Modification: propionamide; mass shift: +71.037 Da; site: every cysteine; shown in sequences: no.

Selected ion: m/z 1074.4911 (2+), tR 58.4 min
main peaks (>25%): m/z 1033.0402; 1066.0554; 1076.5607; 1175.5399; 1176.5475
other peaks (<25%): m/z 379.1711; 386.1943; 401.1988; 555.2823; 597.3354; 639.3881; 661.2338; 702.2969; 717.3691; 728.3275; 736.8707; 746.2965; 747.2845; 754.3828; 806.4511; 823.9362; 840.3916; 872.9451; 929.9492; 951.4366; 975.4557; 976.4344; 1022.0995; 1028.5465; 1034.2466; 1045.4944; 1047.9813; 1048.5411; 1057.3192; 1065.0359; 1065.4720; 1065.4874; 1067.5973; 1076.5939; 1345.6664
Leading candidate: unknown
Neutral mass: 2146.968 Da

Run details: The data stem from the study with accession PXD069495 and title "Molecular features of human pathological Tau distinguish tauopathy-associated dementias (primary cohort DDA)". organism=Homo sapiens. Digestion was done with trypsin. Instrument | timsTOF Pro.